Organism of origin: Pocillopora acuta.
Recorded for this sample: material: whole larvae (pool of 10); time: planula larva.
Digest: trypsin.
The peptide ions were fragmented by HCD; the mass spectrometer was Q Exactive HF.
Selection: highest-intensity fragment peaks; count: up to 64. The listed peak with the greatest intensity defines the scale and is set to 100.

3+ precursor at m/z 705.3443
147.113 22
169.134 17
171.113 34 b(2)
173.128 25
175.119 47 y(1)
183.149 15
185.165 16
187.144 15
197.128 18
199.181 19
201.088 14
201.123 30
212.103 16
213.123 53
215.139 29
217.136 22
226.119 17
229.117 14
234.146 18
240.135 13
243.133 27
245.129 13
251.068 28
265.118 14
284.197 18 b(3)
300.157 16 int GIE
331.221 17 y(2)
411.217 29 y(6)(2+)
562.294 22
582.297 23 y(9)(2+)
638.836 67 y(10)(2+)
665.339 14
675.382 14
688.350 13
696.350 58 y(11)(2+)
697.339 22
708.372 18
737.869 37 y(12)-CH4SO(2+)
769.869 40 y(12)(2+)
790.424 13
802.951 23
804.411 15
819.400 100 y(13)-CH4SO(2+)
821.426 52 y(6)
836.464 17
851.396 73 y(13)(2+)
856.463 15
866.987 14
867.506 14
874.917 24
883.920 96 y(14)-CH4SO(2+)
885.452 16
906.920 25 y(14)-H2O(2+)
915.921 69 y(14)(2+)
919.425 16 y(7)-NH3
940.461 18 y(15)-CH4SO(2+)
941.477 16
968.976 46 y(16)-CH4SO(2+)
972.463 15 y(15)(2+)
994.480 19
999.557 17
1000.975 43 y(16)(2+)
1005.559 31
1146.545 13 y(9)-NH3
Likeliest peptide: LGIEYM[Oxidation]DINLDTYPERR - 0.99
Chemical formula: C92H144N24O31S | Monoisotopic mass: 2113.0150 Da | Share of listed intensity explained: 55% | Cleavages seen: 11 of 16 | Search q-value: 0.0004 | Observed mass: 2113.011 Da | Residues whose order the peaks leave open: N9-D11, T12-E15